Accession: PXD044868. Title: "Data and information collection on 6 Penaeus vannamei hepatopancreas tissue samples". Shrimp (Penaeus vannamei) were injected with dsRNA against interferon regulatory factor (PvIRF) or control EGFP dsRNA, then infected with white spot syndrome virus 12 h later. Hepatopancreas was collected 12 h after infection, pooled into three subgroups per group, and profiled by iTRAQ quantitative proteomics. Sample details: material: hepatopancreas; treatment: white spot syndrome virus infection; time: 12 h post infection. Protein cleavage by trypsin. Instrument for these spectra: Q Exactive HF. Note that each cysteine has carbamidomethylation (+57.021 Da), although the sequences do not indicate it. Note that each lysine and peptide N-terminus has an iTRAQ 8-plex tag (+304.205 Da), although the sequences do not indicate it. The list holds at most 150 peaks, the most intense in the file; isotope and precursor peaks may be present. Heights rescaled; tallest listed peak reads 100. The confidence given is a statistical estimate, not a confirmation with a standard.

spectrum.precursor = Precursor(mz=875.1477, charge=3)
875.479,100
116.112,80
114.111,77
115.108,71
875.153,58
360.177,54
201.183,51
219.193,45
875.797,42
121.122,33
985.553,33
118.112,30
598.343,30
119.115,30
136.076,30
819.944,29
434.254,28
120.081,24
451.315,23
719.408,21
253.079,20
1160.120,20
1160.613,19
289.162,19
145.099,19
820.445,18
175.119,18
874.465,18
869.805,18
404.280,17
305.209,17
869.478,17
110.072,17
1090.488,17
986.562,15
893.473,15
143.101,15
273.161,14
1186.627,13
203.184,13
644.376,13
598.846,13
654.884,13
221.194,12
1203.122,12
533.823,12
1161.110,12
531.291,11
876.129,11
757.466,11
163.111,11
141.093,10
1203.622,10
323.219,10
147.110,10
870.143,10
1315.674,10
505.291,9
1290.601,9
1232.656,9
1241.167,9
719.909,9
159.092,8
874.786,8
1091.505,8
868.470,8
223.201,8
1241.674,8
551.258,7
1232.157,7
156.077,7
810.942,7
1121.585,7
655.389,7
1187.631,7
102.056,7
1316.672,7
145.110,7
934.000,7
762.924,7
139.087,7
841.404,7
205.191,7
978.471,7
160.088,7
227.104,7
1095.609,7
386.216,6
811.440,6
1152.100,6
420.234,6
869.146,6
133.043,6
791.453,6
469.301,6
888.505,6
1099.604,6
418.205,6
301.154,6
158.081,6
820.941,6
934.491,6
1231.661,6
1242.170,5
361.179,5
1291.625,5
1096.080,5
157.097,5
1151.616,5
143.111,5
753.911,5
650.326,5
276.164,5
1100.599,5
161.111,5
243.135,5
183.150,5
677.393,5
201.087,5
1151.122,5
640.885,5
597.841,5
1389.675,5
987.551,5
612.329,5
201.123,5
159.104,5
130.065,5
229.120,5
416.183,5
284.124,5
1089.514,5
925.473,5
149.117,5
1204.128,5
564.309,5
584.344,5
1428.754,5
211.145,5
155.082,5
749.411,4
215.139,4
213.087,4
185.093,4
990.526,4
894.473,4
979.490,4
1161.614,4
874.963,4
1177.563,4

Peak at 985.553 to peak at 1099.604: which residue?
Between the peaks lies a gap of 114.051, matching asparagine (N), for which the residue mass is 114.043.

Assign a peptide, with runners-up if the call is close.
EAKEEIESNPMLLLENR
Certainty: confident

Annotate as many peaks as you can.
{"175.119": "y1", "289.162": "y2", "418.205": "y3", "531.291": "y4", "644.376": "y5", "757.466": "y6", "888.505": "y7", "985.553": "y8", "1099.604": "y9", "1186.627": "y10", "1315.674": "y11", "1428.754": "y12", "1095.609": "y16^2+", "434.254": "b1", "505.291": "b2", "469.301": "b3^2+", "533.823": "b4^2+", "598.343": "b5^2+", "654.884": "b6^2+", "719.408": "b7^2+", "762.924": "b8^2+", "819.944": "b9^2+", "868.470": "b10^2+", "934.000": "b11^2+", "990.526": "b12^2+", "753.911": "b8-18^2+", "810.942": "b9-18^2+", "925.473": "b11-17^2+", "869.146": "precursor-18^3+", "869.478": "precursor-17^3+", "875.153": "precursor^3+", "102.056": "E immonium", "114.111": "reporter", "115.108": "reporter", "116.112": "reporter", "118.112": "reporter", "119.115": "reporter", "121.122": "reporter", "598.846": "b5^2+ isotope", "655.389": "b6^2+ isotope", "719.909": "b7^2+ isotope", "811.440": "b9-18^2+ isotope", "820.445": "b9^2+ isotope", "820.941": "b9^2+ 2nd isotope", "869.805": "precursor-17^3+ isotope", "870.143": "precursor-17^3+ 2nd isotope", "986.562": "y8 isotope", "1100.599": "y9 isotope", "1187.631": "y10 isotope", "1316.672": "y11 isotope"}

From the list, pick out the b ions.
b1, b2, b3, b4, b5, b6, b7, b8, b9, b10, b11 and b12.

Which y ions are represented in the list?
y1, y2, y3, y4, y5, y6, y7, y8, y9, y10, y11, y12 and y16.

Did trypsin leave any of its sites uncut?
The missed-cleavage count is 1, with no cut after K3.

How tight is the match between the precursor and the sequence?
The computed m/z is 875.1456; the error is therefore +2.5 ppm.